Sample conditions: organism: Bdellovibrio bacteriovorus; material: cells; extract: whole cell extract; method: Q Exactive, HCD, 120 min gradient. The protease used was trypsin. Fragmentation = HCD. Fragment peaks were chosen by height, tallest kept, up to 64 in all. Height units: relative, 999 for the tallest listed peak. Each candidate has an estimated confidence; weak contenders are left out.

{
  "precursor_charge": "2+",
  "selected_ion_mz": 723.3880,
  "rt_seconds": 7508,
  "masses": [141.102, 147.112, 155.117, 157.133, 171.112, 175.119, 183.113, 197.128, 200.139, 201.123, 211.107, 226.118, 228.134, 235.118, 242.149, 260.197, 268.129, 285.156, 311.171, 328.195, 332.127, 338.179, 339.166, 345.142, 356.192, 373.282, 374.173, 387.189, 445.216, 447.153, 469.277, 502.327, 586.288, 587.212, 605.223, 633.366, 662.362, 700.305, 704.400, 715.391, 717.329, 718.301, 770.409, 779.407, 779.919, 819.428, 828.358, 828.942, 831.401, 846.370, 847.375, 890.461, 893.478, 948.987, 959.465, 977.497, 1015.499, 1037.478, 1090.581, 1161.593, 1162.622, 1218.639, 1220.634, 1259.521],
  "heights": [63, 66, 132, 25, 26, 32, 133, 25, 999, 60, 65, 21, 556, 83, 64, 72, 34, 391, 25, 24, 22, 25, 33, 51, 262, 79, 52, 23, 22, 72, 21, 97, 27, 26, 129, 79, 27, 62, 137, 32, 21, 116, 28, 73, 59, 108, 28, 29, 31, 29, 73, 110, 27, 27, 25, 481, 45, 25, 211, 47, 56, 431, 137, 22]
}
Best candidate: NIGAISADAMEILK
Estimated confidence: 99%
Monoisotopic mass: 1444.7596 Da | Precursor mass error: +1.3 ppm | Matched intensity: 75% | Bonds covered: 12 of 13 | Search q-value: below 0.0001 | From protein: Fis family transcriptional regulator (B9G79_11275, A0A1Z3N9I7) | Species: Bdellovibrio bacteriovorus
Ion assignments: 147.11 is y1+; 171.11 is int IG; 183.11 is int IS-H2O; 200.14 is a2+; 201.12 is int IS; 211.11 is b2-NH3+; 228.13 is b2+; 242.15 is int IGA; 260.20 is y2+; 268.13 is b3-NH3+; 285.16 is b3+; 328.20 is a4+; 332.13 is int AME; 338.18 is b4-H2O+; 339.17 is b4-NH3+; 345.14 is int SADA; 356.19 is b4+; 373.28 is y3+; 374.17 is int MEI; 387.19 is int ISAD; 447.15 is int DAME; 469.28 is b5+; 502.33 is y4+; 633.37 is y5+; 704.40 is y6+; 819.43 is y7+; 890.46 is y8+; 977.50 is y9+; 1090.58 is y10+; 1218.64 is y12+